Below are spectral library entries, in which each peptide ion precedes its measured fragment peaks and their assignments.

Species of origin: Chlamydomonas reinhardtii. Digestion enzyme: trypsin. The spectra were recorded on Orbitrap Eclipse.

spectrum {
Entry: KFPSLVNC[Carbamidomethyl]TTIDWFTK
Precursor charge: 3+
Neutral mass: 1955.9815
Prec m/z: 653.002
| mz | RA | annotation |
| --- | --- | --- |
| 157.097 | 6 |  |
| 159.092 | 5 | imm W |
| 181.515 | 47 |  |
| 181.520 | 7 |  |
| 187.144 | 10 |  |
| 203.801 | 5 |  |
| 231.149 | 6 |  |
| 248.160 | 19 | y2 |
| 275.081 | 11 | internal NC[Carbamidomethyl] |
| 276.171 | 24 | b2 |
| 280.166 | 13 | internal PSL-H2O |
| 298.176 | 22 | internal PSL |
| 330.165 | 7 | internal TID |
| 336.638 | 5 |  |
| 393.730 | 8 | b7²⁺ |
| 395.229 | 25 | y3 |
| 397.245 | 17 | internal PSLV |
| 428.240 | 13 |  |
| 455.738 | 7 | y7²⁺ |
| 470.250 | 7 |  |
| 473.745 | 9 | b8²⁺ |
| 478.764 | 6 |  |
| 479.266 | 6 |  |
| 511.287 | 7 | internal PSLVN |
| 524.269 | 7 | b9²⁺ |
| 531.767 | 6 |  |
| 534.270 | 7 |  |
| 556.313 | 7 | b5-NH3 |
| 565.788 | 14 | b10-H2O²⁺ |
| 566.289 | 15 | b10-H2O²⁺ isotope |
| 568.761 | 6 |  |
| 573.340 | 47 | b5 |
| 581.308 | 39 | y4 |
| 586.278 | 6 | y9²⁺ |
| 586.776 | 7 | y9²⁺ isotope |
| 610.986 | 6 |  |
| 616.661 | 20 |  |
| 616.995 | 38 |  |
| 626.649 | 6 |  |
| 640.994 | 14 |  |
| 641.328 | 34 |  |
| 641.745 | 6 |  |
| 643.298 | 7 | y10²⁺ |
| 646.997 | 13 | parent-H2O³⁺ |
| 647.665 | 11 |  |
| 672.408 | 43 | b6 |
| 696.335 | 65 | y5 |
| 772.789 | 6 |  |
| 786.450 | 21 | b7 |
| 809.419 | 71 | y6 |
| 823.402 | 7 |  |
| 826.438 | 7 |  |
| 841.414 | 7 | y14²⁺ |
| 841.916 | 11 | y14²⁺ isotope |
| 855.470 | 6 |  |
| 910.466 | 100 | y7 |
| 946.480 | 12 | b8 |
| 1011.514 | 46 | y8 |
| 1063.530 | 6 |  |
| 1130.566 | 6 | b10-H2O |
| 1171.544 | 8 | y9 |
| 1172.545 | 8 | y9 isotope |
| 1285.586 | 9 | y10 |
| 1356.025 | 5 |  |
}
Probability correct: 99%

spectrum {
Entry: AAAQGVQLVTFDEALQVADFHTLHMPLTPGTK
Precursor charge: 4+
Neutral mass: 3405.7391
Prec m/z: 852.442
| mz | RA | annotation |
| --- | --- | --- |
| 169.097 | 18 |  |
| 181.512 | 22 |  |
| 181.517 | 100 |  |
| 200.103 | 30 |  |
| 214.119 | 33 | b3 |
| 221.128 | 15 |  |
| 231.145 | 23 |  |
| 242.150 | 34 |  |
| 285.156 | 37 | internal QGV |
| 342.177 | 37 | b4 |
| 364.151 | 17 | internal TFD |
| 381.177 | 17 |  |
| 397.209 | 14 |  |
| 399.199 | 14 | b5 |
| 402.235 | 81 | y4 |
| 410.205 | 18 |  |
| 481.241 | 17 | b6-NH3 |
| 498.268 | 55 | b6 |
| 564.230 | 14 |  |
| 626.325 | 35 | b7 |
| 713.420 | 60 | y7 |
| 724.349 | 15 |  |
| 739.409 | 43 | b8 |
| 798.407 | 15 |  |
| 799.413 | 15 |  |
| 799.665 | 21 |  |
| 817.173 | 52 |  |
| 817.424 | 26 |  |
| 824.083 | 15 |  |
| 833.425 | 51 | y15²⁺ |
| 833.926 | 84 | y15²⁺ isotope |
| 838.478 | 44 | b9 |
| 848.190 | 30 | parent-NH3⁴⁺ |
| 848.827 | 14 |  |
| 848.940 | 15 |  |
| 857.094 | 14 | y23³⁺ |
| 857.431 | 41 | y23³⁺ isotope |
| 882.958 | 54 | y16²⁺ |
| 883.459 | 69 | y16²⁺ isotope |
| 890.119 | 15 | y24³⁺ |
| 890.455 | 35 | y24³⁺ isotope |
| 891.121 | 26 |  |
| 928.149 | 22 |  |
| 938.478 | 14 | y17-NH3²⁺ |
| 938.979 | 34 |  |
| 946.988 | 59 | y17²⁺ |
| 964.829 | 34 |  |
| 970.502 | 25 | y26³⁺ |
| 970.834 | 61 | y26³⁺ isotope |
| 1003.528 | 37 | y18²⁺ |
| 1004.031 | 51 | y18²⁺ isotope |
| 1022.529 | 31 | y28³⁺ |
| 1039.551 | 37 |  |
| 1065.549 | 19 |  |
| 1103.569 | 14 | y20²⁺ |
| 1104.071 | 22 | y20²⁺ isotope |
| 1161.083 | 20 | y21²⁺ |
| 1161.586 | 33 | y21²⁺ isotope |
| 1234.616 | 14 | y22²⁺ |
| 1235.118 | 34 | y22²⁺ isotope |
| 1285.140 | 47 | y23²⁺ |
| 1285.643 | 99 | y23²⁺ isotope |
| 1334.676 | 17 | y24²⁺ |
| 1335.178 | 46 | y24²⁺ isotope |
}
Probability correct: 99%

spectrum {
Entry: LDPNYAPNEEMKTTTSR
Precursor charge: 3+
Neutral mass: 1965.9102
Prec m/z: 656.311
| mz | RA | annotation |
| --- | --- | --- |
| 167.082 | 2 |  |
| 181.513 | 1 |  |
| 181.517 | 10 |  |
| 184.108 | 3 |  |
| 201.124 | 2 | a2 |
| 212.103 | 12 |  |
| 229.118 | 4 | b2 |
| 250.118 | 1 |  |
| 278.113 | 1 |  |
| 330.145 | 1 |  |
| 331.148 | 1 |  |
| 341.145 | 1 |  |
| 349.150 | 2 |  |
| 363.198 | 1 | y3 |
| 375.166 | 5 |  |
| 401.182 | 1 |  |
| 446.204 | 3 |  |
| 464.247 | 1 | y4 |
| 551.924 | 1 |  |
| 565.295 | 5 | y5 |
| 574.602 | 3 |  |
| 574.933 | 4 |  |
| 580.274 | 14 | y15³⁺ |
| 580.608 | 100 |  |
| 599.283 | 2 |  |
| 613.609 | 1 |  |
| 618.951 | 3 |  |
| 638.800 | 1 | y11-NH3²⁺ |
| 647.309 | 14 | y11²⁺ |
| 647.811 | 25 |  |
| 650.970 | 5 |  |
| 674.320 | 3 | b6 |
| 682.828 | 5 | y12²⁺ |
| 683.329 | 12 |  |
| 693.389 | 2 | y6 |
| 764.360 | 3 | y13²⁺ |
| 764.860 | 13 |  |
| 813.369 | 2 |  |
| 821.381 | 3 | y14²⁺ |
| 821.881 | 8 |  |
| 827.370 | 1 |  |
| 869.904 | 2 | y15²⁺ |
| 870.408 | 11 |  |
| 954.476 | 2 |  |
| 1083.517 | 1 |  |
| 1197.565 | 2 |  |
| 1293.609 | 4 | y11 |
| 1294.614 | 7 |  |
| 1815.213 | 1 |  |
}
Probability correct: 99%

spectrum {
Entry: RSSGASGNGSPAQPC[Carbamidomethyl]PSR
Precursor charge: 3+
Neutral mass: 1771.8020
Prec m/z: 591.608
| mz | RA | annotation |
| --- | --- | --- |
| 160.186 | 4 |  |
| 169.097 | 9 | internal PA |
| 172.719 | 4 |  |
| 181.514 | 49 |  |
| 186.124 | 6 |  |
| 188.933 | 4 |  |
| 217.192 | 4 |  |
| 219.635 | 4 |  |
| 229.399 | 4 |  |
| 244.998 | 4 |  |
| 258.091 | 5 | internal PC[Carbamidomethyl] |
| 287.912 | 4 |  |
| 297.156 | 37 | internal PAQ |
| 298.061 | 4 |  |
| 303.177 | 4 | a3 |
| 308.647 | 25 | y5²⁺ |
| 329.983 | 5 |  |
| 342.177 | 6 | y3-NH3 |
| 359.204 | 13 | y3 |
| 365.614 | 4 |  |
| 381.632 | 4 |  |
| 387.678 | 17 | b9²⁺ |
| 389.897 | 5 |  |
| 409.184 | 7 |  |
| 412.161 | 4 |  |
| 422.189 | 20 | b10-H2O²⁺ |
| 422.680 | 7 | b10-NH3²⁺ |
| 431.195 | 12 | b10²⁺ |
| 437.599 | 4 |  |
| 448.206 | 8 | y8-NH3²⁺ |
| 456.721 | 40 | y8²⁺ |
| 459.232 | 10 | b5 |
| 506.733 | 4 |  |
| 515.238 | 5 | b12²⁺ |
| 519.234 | 5 | y4 |
| 544.459 | 5 |  |
| 546.263 | 7 | b6 |
| 564.493 | 5 |  |
| 567.792 | 5 |  |
| 570.262 | 8 | b13-H2O²⁺ |
| 579.770 | 7 |  |
| 585.605 | 15 | parent-H2O³⁺ |
| 585.909 | 9 |  |
| 603.285 | 8 | b7 |
| 616.287 | 100 | y5 |
| 624.078 | 5 |  |
| 680.876 | 4 |  |
| 717.329 | 5 | b8 |
| 735.333 | 5 |  |
| 744.346 | 18 | y6 |
| 774.348 | 12 | b9 |
| 815.381 | 19 | y7 |
| 833.386 | 12 | a10 |
| 843.368 | 8 | b10-H2O |
| 861.381 | 63 | b10 |
| 912.435 | 55 | y8 |
| 915.508 | 5 |  |
| 1000.470 | 5 |  |
| 1029.468 | 11 | b12 |
| 1089.749 | 5 |  |
| 1157.530 | 6 | b13 |
| 1327.634 | 5 |  |
| 1457.677 | 5 |  |
| 1708.287 | 5 |  |
}
Probability correct: 99%